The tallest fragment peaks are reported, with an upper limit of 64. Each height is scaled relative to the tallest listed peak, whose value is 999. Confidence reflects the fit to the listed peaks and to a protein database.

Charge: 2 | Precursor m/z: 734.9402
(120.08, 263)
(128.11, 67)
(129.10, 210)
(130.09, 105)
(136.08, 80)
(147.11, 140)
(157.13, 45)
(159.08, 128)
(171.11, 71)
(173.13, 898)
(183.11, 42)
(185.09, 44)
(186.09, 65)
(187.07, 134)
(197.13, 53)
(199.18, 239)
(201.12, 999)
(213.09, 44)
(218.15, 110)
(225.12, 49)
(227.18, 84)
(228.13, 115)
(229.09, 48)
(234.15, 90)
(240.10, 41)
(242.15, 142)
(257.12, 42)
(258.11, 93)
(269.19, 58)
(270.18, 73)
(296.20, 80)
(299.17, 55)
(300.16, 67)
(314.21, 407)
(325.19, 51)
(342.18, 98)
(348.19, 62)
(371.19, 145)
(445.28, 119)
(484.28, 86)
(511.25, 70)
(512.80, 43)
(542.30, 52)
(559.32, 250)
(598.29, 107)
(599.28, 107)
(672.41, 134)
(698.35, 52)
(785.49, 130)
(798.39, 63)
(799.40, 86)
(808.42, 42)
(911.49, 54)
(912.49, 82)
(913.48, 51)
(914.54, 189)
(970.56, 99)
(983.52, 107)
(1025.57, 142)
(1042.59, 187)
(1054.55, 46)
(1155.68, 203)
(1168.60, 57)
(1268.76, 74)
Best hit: TVIIQELINNIAK (almost certain)
Calculated monoisotopic mass: 1467.8661 Da
Bond coverage: 10 of 12
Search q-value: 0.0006
Peak identities:
- 147.11: y1 +K
- 218.15: y2 +A
- 445.28: y4 +NI
- 559.32: y5 +N
- 672.41: y6 +I
- 785.49: y7 +L
- 914.54: y8 +E
- 1042.59: y9 +Q
- 1155.68: y10 +I
- 1268.76: y11 +I
- 201.12: b2 +TV
- 314.21: b3 +I
- 129.10: y1-H2O
- 130.09: y1-NH3
- 542.30: y5-NH3
- 1025.57: y9-NH3
- 512.80: y9-H2O 2+
- 183.11: b2-H2O
- 296.20: b3-H2O
- 173.13: a2
- 199.18: int. II-CO
- 227.18: int. II
- 228.13: int. IN
- 229.09: int. NN
- 240.10: int. QE-H2O
- 242.15: int. IQ
- 258.11: int. QE
- 299.17: int. NIA
- 342.18: int. INN
- 371.19: int. IQE
- 484.28: int. IIQE

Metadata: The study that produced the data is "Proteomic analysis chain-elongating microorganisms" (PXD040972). The sample: organism: Clostridium kluyveri-dominated enrichment culture; material: cell pellet; medium: mineral medium. Proteolytic enzyme: trypsin. Instrument = Q Exactive; fragmentation = HCD.